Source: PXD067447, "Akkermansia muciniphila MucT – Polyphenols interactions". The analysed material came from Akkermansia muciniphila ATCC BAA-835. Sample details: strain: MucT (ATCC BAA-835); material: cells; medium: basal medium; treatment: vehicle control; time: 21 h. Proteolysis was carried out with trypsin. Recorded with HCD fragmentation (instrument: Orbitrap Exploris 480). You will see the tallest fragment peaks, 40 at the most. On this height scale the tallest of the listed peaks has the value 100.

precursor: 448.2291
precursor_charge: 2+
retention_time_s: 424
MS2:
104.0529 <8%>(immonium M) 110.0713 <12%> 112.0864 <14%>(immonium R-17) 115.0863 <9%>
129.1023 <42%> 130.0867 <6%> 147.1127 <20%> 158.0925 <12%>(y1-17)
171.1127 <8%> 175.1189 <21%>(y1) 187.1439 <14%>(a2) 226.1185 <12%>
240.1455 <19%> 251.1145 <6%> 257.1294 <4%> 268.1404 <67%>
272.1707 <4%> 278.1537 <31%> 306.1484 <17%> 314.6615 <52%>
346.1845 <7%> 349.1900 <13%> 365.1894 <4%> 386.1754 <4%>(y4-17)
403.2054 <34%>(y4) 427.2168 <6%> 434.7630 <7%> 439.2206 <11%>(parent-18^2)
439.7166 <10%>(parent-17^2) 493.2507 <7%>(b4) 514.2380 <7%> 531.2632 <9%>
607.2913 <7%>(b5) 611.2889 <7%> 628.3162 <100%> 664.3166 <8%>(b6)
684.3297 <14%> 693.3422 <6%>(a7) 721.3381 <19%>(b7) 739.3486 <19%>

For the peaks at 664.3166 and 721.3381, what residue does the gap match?
Taking the difference yields 57.0215, in agreement with glycine (G), residue mass 57.0215.

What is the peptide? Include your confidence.
TLFMNGGR (prob. 0.90)

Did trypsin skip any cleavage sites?
Missed cleavages: none.

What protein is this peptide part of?
RNA helicase (Amuc_0452, B2UNH8), residues 469 to 476.

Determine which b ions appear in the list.
b4, b5, b6 and b7.

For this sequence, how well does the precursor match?
The error is +6.1 ppm relative to the theoretical m/z of 448.2264.